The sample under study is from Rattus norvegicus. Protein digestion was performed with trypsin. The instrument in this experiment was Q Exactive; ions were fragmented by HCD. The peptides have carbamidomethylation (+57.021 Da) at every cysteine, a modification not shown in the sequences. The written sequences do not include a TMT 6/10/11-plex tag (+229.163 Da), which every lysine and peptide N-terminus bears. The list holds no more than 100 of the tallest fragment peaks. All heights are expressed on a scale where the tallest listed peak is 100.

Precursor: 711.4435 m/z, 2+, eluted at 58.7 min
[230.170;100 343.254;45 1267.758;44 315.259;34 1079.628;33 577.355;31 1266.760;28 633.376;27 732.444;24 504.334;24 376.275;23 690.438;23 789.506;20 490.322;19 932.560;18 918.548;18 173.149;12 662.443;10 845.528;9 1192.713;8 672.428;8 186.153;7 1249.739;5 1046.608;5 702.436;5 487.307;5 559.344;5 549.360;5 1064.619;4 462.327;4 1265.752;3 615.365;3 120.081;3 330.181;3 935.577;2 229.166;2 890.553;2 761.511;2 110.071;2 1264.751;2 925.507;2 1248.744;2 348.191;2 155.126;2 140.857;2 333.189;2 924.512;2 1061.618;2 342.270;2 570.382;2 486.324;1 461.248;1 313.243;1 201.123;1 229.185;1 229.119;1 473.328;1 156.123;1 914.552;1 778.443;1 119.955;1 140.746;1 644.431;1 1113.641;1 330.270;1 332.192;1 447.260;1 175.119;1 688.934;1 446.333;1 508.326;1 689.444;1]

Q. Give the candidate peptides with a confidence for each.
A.
  IFSIVEQK (99%)

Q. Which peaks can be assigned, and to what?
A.
tag ion 230.170
b1 343.254
a1 315.259
y7 1079.628
b3 577.355
y3 633.376
y4 732.444
y2 504.334
y1 376.275
b4 690.438
b5 789.506
b2 490.322
y6 932.560
b6 918.548
a4 662.443
y5 845.528
b4-H2O 672.428
b7 1046.608
precursor-H2O 2+ 702.436
y2-NH3 487.307
b3-H2O 559.344
a3 549.360
a2 462.327
y3-H2O 615.365
imm F 120.081
int. FSI-H2O 330.181
a6 890.553
a5 761.511
int. FSI 348.191
y7-H2O 1061.618
y2-H2O 486.324
int. SI 201.123
int. VE 229.119
y6-H2O 914.552
int. FSIV 447.260

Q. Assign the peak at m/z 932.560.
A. For m/z 932.560, the assignment is y6: the last 6 residues (SIVEQK), charge 1+.

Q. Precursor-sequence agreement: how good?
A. The theoretical m/z is 711.4420, which gives an error of +2.0 ppm.

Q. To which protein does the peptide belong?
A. Histidine--tRNA ligase, cytoplasmic (Hars1, Q4QQV4), residues 389 to 396.